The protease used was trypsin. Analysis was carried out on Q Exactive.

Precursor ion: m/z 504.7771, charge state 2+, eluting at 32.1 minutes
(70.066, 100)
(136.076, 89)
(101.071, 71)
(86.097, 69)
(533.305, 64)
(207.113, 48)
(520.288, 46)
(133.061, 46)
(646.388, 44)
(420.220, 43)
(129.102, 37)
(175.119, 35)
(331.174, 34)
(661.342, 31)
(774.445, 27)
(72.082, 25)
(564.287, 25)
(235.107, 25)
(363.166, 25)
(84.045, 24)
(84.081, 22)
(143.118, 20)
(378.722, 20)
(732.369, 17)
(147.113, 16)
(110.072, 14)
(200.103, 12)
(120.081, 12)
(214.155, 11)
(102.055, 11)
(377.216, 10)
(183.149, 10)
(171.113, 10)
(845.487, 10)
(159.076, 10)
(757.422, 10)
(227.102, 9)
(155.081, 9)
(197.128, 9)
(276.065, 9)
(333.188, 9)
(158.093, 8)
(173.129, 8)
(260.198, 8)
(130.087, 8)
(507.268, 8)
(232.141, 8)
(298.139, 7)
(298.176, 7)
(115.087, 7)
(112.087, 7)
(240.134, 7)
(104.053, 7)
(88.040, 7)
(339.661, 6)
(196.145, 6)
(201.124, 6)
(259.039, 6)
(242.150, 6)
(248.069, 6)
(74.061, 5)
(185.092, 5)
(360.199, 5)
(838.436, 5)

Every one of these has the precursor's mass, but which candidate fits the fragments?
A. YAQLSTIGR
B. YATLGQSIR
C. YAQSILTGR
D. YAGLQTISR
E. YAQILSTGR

Answer: E, YAQILSTGR.

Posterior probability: 0.99
Fragment ions:
74.061: immonium T
84.045: immonium Q-NH3
86.097: immonium L/I
101.071: immonium Q
112.087: immonium R-NH3
136.076: immonium Y
158.093: y1-NH3
159.076: int. TG
173.129: int. LS-CO
175.119: y1
200.103: int. AQ
201.124: int. LS
207.113: a2
214.155: int. QI-CO
232.141: y2
235.107: b2
242.150: int. QI
333.188: y3
363.166: b3
378.722: y7-H2O++
420.220: y4
533.305: y5
646.388: y6
757.422: y7-NH3
774.445: y7
845.487: y8
Apparently also in the isolation window: EKPLSPEAPGFQGR/3 at m/z 504.93, with y3 360.199, y4 507.268, y5 564.287, y6 661.342